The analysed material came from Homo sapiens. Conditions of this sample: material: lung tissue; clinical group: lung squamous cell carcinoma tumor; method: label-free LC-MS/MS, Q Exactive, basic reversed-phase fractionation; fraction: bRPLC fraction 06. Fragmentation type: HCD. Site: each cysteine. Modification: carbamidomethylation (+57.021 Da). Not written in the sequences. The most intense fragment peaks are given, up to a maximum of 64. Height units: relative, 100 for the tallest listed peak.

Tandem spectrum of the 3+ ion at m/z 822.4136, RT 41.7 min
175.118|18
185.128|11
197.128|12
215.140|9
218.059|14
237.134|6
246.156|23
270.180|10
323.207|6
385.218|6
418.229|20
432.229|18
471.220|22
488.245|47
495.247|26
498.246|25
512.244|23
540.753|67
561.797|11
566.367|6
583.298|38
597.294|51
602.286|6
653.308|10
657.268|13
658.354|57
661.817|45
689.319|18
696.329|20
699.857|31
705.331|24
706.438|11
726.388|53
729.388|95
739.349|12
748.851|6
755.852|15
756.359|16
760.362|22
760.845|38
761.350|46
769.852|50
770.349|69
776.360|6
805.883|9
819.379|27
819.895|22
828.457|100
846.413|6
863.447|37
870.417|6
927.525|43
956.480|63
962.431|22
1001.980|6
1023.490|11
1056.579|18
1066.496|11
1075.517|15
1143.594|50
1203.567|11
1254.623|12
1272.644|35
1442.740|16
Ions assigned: 488.25 is y4, 658.35 is y6 +GI, 729.39 is y7 +A, 828.46 is y8 +V, 927.53 is y9 +V, 1056.58 is y10 +E, 1143.59 is y11 +S, 1272.64 is y12 +E, 1442.74 is y14 +GI, 870.42 is y16^2 +HC, 270.18 is b2 +[+43.0058]-IL, 726.39 is b6, 863.45 is b7 +H, 432.23 is b7^2, 1023.49 is b8 +C, 512.24 is b8^2, 540.75 is b9^2 +G, 597.29 is b10^2 +I, 661.82 is b11^2 +E, 705.33 is b12^2 +S, 769.85 is b13^2 +E, 819.38 is b14^2 +V, 471.22 is y4-17, 1254.62 is y12-18, 846.41 is b7-17, 653.31 is b11-17^2, 696.33 is b12-18^2, 760.85 is b13-18^2, 761.35 is b13-17^2, 218.06 is internal CG
Best hit: [+43.0058]-ILRGQDHCGIESEVVAGIPRTD, secure, 99%
Modified residues: carbamylation on the N-terminus
Chemical formula: C102H169N33O36S
Mass error: +2.5 ppm
Explained intensity: 64%
Cleavages seen: 13 of 21
From protein: Cathepsin B (CTSB, P07858)
Taxon: Homo sapiens
Neutral mass: 2464.219 Da
Probable second peptide in the scan: FNEEHIPDSPFVVPVASPSGDAR, 3+, precursor 823.07. Ions: 175.12 is y1, 246.16 is y2, 602.29 is y6, 689.32 is y7, 760.36 is y8, 770.35 is b6, 956.48 is y10